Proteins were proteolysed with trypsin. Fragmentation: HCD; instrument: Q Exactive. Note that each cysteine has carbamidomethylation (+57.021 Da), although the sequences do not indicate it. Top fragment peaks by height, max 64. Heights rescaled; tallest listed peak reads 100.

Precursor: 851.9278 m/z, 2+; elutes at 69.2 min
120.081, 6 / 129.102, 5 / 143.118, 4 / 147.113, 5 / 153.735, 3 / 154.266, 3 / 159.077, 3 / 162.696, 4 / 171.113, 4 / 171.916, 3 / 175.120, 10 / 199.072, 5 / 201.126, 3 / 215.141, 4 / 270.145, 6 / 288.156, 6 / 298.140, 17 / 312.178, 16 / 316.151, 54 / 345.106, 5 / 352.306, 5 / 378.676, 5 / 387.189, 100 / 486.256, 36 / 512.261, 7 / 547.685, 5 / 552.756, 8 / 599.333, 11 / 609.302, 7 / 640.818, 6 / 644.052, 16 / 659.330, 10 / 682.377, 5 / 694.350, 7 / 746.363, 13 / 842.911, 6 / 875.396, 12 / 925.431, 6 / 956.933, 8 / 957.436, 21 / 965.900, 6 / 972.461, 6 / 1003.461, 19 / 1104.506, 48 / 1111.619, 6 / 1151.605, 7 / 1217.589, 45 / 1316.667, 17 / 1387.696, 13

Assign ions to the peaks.
175.120 = y1 +R, 312.178 = y2 +H, 512.261 = y4 +AE, 659.330 = y5 +F, 746.363 = y6 +S, 875.396 = y7 +E, 1003.461 = y8 +Q, 1104.506 = y9 +T, 552.756 = y9 2+, 1217.589 = y10 +L, 609.302 = y10 2+, 1316.667 = y11 +V, 1387.696 = y12 +A, 694.350 = y12 2+, 316.151 = b3 +[Acetyl]-SSV, 387.189 = b4 +A, 486.256 = b5 +V, 599.333 = b6 +L, 199.072 = b2-H2O, 298.140 = b3-H2O, 682.377 = b7-H2O, 288.156 = a3, 842.911 = prec-H2O 2+, 143.118 = internal-VA-CO, 171.113 = internal-VA, 215.141 = internal-LT, 120.081 = imm F

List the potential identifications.
[Acetyl]-SSVAVLTQESFAEHR
Assignment confidence: 0.99